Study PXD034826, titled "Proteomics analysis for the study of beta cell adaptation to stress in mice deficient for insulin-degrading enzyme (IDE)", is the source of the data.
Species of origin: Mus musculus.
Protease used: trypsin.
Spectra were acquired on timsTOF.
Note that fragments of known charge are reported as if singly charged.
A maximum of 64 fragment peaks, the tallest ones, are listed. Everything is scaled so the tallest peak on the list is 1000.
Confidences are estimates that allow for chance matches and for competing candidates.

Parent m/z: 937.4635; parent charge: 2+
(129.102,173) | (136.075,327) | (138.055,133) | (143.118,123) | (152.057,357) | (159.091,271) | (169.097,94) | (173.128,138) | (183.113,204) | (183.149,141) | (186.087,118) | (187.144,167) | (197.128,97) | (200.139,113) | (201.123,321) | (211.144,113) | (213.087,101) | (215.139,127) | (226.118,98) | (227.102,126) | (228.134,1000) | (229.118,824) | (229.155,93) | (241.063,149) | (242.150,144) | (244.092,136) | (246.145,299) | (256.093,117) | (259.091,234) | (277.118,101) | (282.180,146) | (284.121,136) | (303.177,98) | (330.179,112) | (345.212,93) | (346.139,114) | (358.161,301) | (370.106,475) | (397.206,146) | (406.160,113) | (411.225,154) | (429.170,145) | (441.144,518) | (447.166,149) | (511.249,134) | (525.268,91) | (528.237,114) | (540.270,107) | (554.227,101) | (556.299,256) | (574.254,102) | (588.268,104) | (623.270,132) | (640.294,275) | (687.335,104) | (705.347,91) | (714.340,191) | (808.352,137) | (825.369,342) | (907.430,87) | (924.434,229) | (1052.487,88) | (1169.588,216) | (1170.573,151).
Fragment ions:
* 201.123 = a2
* 228.134 = y2-H2O
* 229.118 = b2
* 246.145 = y2
* 345.212 = y3
* 358.161 = b3
* 574.254 = b5-H2O
* 687.335 = b6-H2O
* 705.347 = b6
* 1169.588 = y11
Likeliest peptide: VEEFSLPDALNEGQVQV
Match confidence: highly likely, 85%
Calculated monoisotopic mass: 1872.9105 Da | Backbone bonds with an ion: 5 of 16 | Precursor neutral mass: 1872.912 Da